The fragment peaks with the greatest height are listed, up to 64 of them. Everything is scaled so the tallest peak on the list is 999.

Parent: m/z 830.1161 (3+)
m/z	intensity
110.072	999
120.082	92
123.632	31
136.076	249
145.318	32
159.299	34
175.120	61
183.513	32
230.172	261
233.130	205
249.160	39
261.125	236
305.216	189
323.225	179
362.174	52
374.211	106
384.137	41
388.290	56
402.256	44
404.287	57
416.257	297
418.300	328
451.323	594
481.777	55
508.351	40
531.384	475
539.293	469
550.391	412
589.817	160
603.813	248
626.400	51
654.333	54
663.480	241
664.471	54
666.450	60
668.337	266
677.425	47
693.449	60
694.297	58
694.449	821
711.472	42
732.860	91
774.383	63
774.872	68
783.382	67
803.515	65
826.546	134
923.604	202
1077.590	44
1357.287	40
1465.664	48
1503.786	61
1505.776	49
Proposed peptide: [TMTpro]-IIYHMDEEETPYLVK[TMTpro]
Probability correct: 99%
Mods: a TMTpro tag on the N-terminus and a TMTpro tag on K15; Monoisotopic mass: 2487.3216 Da; Explained intensity: 79%; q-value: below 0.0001; From protein: Segment polarity protein dishevelled homolog DVL-1 (Dvl1, P51141); Protein positions: 6-20; Observed mass: 2487.326 Da; Stretches of unproven order: none
Annotation:
110.072	999	immonium H
120.082	92	?
123.632	31	?
136.076	249	immonium Y
145.318	32	?
159.299	34	?
175.120	61	?
183.513	32	?
230.172	261	?
233.130	205	internal-PY-CO
249.160	39	?
261.125	236	internal-PY
305.216	189	cleaved tag
323.225	179	?
362.174	52	internal-TPY
374.211	106	internal-PYL
384.137	41	internal-HMD
388.290	56	?
402.256	44	?
404.287	57	?
416.257	297	b4++
418.300	328	b1
451.323	594	y1
481.777	55	b5++
508.351	40	?
531.384	475	b2
539.293	469	b6++
550.391	412	y2
589.817	160	?
603.813	248	b7++
626.400	51	?
654.333	54	?
663.480	241	y3
664.471	54	?
666.450	60	a3
668.337	266	b8++
677.425	47	?
693.449	60	?
694.297	58	?
694.449	821	b3
711.472	42	?
732.860	91	b9++
774.383	63	b10-H2O++
774.872	68	?
783.382	67	b10++
803.515	65	?
826.546	134	y4
923.604	202	y5
1077.590	44	b6
1357.287	40	?
1465.664	48	?
1503.786	61	?
1505.776	49	?

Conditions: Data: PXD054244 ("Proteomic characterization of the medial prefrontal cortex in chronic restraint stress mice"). This sample is of Mus musculus origin. Experimental condition: material: medial prefrontal cortex. Proteins were digested with trypsin. Spectrometer: Orbitrap Fusion Lumos.